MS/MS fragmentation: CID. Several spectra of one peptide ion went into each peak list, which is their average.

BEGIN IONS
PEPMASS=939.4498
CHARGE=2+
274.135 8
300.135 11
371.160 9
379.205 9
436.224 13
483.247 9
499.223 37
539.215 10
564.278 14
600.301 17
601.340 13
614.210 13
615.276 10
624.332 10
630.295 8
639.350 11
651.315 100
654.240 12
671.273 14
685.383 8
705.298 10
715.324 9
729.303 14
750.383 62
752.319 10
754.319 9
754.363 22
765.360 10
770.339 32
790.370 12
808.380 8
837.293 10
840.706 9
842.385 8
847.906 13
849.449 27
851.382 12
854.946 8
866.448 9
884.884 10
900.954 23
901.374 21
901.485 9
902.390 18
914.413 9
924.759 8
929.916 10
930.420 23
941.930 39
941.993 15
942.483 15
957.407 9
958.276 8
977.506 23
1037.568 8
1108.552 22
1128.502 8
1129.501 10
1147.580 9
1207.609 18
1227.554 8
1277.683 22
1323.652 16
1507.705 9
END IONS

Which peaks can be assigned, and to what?
379.21	y3+
436.22	y4+
564.28	y5+
651.32	y6+
750.38	y7+
849.45	y8+
977.51	y9+
1108.55	y10+
1207.61	y11+
1507.71	y14+
754.36	y14++
371.16	b5+
499.22	b6+
671.27	b8+
770.34	b9+
901.37	b10+
1128.50	b12+
1227.55	b13+
539.22	b7-NH3+
654.24	b8-NH3+
752.32	b9-H2O+
930.42	prec-H2O++
902.39	b10+ 13C
1129.50	b12+ 13C

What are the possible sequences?
1. NGGAAQGDVMQVVSQGFGR | 99%